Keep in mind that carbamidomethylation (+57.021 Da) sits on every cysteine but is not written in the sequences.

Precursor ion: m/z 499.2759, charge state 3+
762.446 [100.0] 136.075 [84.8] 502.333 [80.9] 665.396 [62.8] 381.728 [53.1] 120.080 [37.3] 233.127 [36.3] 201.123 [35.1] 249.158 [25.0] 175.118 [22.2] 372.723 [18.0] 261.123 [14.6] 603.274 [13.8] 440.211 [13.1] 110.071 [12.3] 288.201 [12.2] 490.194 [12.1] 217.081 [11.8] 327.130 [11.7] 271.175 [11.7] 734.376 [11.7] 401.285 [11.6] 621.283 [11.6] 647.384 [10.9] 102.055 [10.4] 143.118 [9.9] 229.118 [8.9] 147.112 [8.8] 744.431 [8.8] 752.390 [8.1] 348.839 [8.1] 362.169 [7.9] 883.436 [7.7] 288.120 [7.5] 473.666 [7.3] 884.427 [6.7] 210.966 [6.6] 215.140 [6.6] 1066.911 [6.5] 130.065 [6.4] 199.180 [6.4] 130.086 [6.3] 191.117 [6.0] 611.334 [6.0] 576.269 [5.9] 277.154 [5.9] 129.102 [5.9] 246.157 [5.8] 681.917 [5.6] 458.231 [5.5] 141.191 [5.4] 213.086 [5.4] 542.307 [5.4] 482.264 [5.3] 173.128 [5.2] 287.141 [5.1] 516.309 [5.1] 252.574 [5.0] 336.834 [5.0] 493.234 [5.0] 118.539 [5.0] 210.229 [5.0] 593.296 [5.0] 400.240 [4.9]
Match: YLSEAGLPYTIIR
Assignment confidence: 99%
Modified residues: none
Formula: C70H110N16O20
Calculated mass: 1494.8082 Da
Explained intensity: 70%
Bonds covered: 8 of 12
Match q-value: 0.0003
Protein: NAD(P)-binding domain-containing protein (AXG93_3437s1150, A0A176W1I1)
Labelled peaks:
762.446 [100.0][y_6+] 136.075 [84.8][imm(Y)] 502.333 [80.9][y_4+] 665.396 [62.8][y_5+] 381.728 [53.1][y_6++] 120.080 [37.3][?] 233.127 [36.3][internal-PY-CO] 201.123 [35.1][internal-LS] 249.158 [25.0][a_2+] 175.118 [22.2][y_1+] 372.723 [18.0][y_6-H2O++] 261.123 [14.6][internal-PY] 603.274 [13.8][b_6-H2O+] 440.211 [13.1][?] 110.071 [12.3][?] 288.201 [12.2][y_2+] 490.194 [12.1][?] 217.081 [11.8][internal-SE] 327.130 [11.7][?] 271.175 [11.7][y_2-NH3+] 734.376 [11.7][b_7+] 401.285 [11.6][y_3+] 621.283 [11.6][b_6+] 647.384 [10.9][y_5-H2O+] 102.055 [10.4][imm(E)] 143.118 [9.9][?] 229.118 [8.9][?] 147.112 [8.8][?] 744.431 [8.8][y_6-H2O+] 752.390 [8.1][?] 348.839 [8.1][?] 362.169 [7.9][internal-PYT] 883.436 [7.7][?] 288.120 [7.5][internal-SEA] 473.666 [7.3][?] 884.427 [6.7][?] 210.966 [6.6][?] 215.140 [6.6][internal-TI] 1066.911 [6.5][?] 130.065 [6.4][?] 199.180 [6.4][?] 130.086 [6.3][?] 191.117 [6.0][?] 611.334 [6.0][?] 576.269 [5.9][?] 277.154 [5.9][b_2+] 129.102 [5.9][?] 246.157 [5.8][?] 681.917 [5.6][?] 458.231 [5.5][?] 141.191 [5.4][?] 213.086 [5.4][?] 542.307 [5.4][?] 482.264 [5.3][?] 173.128 [5.2][internal-LS-CO] 287.141 [5.1][?] 516.309 [5.1][?] 252.574 [5.0][?] 336.834 [5.0][?] 493.234 [5.0][?] 118.539 [5.0][?] 210.229 [5.0][?] 593.296 [5.0][?] 400.240 [4.9][?]

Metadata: The sample under study is from Marchantia polymorpha. Experimental condition: run type: fraction series; material: thallus with rhizoids; pooled conditions: Tak-1, Tak-2, Mpfer-1, Mpmri-1; extract: strong cation exchange fractionation; fraction: SCX fraction 7. Enzymatic digestion was performed using trypsin. Measured on Q Exactive Plus (HCD).